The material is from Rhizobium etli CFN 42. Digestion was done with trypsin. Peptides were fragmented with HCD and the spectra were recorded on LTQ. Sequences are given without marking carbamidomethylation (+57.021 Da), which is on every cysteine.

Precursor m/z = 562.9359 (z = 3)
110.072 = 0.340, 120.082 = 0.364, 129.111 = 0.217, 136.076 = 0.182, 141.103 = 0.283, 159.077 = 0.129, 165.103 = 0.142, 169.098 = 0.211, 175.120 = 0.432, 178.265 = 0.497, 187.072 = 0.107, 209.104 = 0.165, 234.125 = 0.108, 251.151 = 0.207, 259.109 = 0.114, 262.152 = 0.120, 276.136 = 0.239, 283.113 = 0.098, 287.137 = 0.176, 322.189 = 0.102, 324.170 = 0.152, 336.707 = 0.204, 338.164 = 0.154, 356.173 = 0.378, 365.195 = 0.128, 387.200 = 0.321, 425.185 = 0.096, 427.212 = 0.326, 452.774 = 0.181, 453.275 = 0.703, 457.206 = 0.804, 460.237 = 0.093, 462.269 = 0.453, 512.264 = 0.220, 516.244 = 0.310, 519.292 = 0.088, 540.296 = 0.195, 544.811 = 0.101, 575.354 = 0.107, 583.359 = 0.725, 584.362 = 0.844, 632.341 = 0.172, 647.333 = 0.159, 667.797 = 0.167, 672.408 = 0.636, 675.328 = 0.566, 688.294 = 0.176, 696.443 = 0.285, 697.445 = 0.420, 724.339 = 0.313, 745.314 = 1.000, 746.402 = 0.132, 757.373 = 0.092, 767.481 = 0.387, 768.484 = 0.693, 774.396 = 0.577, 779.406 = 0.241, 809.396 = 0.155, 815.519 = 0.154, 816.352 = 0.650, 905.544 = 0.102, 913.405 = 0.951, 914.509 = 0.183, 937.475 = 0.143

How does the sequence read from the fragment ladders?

With m/z 562.9359 and charge 3+, the precursor has a neutral mass of 1685.786 Da.

y ions read from the C-terminal end; the starting point is water plus a proton (19.018):
y1 175.120: +156.102 = R
y3 387.200: +212.080 = a gap that fits D + P (order open)
y4 516.244: +129.044 = E
y6 688.294: +172.050 = a gap that fits D + G (order open)
y7 745.314: +57.020 = G
y8 816.352: +71.038 = A
y9 913.405: +97.053 = P
The whole peptide (MH+) lies 773.39 above the last y ion, matching a stretch that the mass alone does not identify

b series, read from the N-terminus, beginning at a proton (1.007):
b2 251.151: +250.144 = a gap that fits H + L/I (order open)
b3 365.195: +114.044 = N
b4 512.264: +147.069 = F
b5 675.328: +163.064 = Y
b6 774.396: +99.068 = V

Partial sequence: <250.144>NFYVPAG<172.050>E<212.080>R.

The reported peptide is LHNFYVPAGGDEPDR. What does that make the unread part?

250.144 = LH (calculated 250.143)
172.050 = GD (calculated 172.048)
212.080 = PD (calculated 212.080)
Calculated mass 1685.780 Da; observed 1685.786 Da.

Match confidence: firm, 99%
Peak annotations:
m/z 110.072: imm. H
m/z 120.082: imm. F
m/z 136.076: imm. Y
m/z 175.120: y1
m/z 251.151: b2
m/z 338.164: b5²⁺
m/z 365.195: b3
m/z 387.200: y3
m/z 425.185: NFY internal
m/z 457.206: y9²⁺
m/z 512.264: b4
m/z 516.244: y4
m/z 647.333: a5
m/z 675.328: b5
m/z 688.294: y6
m/z 745.314: y7
m/z 746.402: a6
m/z 757.373: b6-NH3
m/z 774.396: b6
m/z 816.352: y8
m/z 913.405: y9
Another precursor seems to contribute: AFHALPPLTR, 2+, precursor 561.83. Ions: b3 356.173, b4 427.212, b5 540.296, y5 583.359, y6 696.443, y7 767.481